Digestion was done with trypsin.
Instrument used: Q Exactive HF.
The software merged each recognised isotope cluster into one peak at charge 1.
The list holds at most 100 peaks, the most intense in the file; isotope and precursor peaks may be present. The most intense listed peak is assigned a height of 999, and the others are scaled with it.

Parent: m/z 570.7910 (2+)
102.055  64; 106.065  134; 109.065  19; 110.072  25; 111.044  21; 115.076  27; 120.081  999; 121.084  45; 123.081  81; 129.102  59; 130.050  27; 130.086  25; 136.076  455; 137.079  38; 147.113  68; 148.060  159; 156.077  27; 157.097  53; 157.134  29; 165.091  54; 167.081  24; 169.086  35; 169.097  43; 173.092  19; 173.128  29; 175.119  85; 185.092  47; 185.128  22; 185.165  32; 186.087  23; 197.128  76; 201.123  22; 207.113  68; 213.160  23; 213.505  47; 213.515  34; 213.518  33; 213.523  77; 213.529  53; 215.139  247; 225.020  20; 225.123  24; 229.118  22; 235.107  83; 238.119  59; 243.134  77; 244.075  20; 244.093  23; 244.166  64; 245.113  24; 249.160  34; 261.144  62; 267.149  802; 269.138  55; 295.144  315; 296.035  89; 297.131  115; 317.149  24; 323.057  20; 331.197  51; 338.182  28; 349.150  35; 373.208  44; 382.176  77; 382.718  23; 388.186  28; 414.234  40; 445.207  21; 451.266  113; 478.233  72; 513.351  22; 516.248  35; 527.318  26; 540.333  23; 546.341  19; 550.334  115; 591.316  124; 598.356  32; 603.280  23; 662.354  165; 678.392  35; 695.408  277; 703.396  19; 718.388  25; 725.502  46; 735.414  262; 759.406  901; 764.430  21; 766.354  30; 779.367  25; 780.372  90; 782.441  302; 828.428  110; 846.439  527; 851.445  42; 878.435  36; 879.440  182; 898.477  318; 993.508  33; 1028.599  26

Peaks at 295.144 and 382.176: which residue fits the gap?
The gap comes to 87.032. The residue that fits is serine (S), residue mass 87.032.

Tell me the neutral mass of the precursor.
1139.567 Da, the result of (m/z minus 1.00728) times 2.

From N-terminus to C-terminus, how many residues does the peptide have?
Its length is 10 residues.

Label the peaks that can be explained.
y1 +K 147.113, y2 +P 244.166, y3 +S 331.197, y4 +M[Oxidation] 478.233, y5 +I 591.316, y6 +A 662.354, y7 +P 759.406, y8 +S 846.439, y9 +F 993.508, b2 +FF 295.144, b3 +S 382.176, y1-H2O 129.102, y1-NH3 130.086, y4-CH4SO 414.234, y5-CH4SO 527.318, y6-CH4SO 598.356, y7-CH4SO 695.408, y8-CH4SO 782.441, y8-H2O 828.428, a2 267.149, int SP-CO 157.097, int AI-CO 157.134, int SP-H2O 167.081, int PA 169.097, int SP 185.092, int AI 185.128, int FS-CO 207.113, int FS 235.107, int PAIM[Oxidation]S 516.248, imm. F 120.081, imm. F isotope 121.084

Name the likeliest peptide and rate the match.
FFSPAIM[Oxidation]SPK (confidence 99%)

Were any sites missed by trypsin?
Missed sites: 0.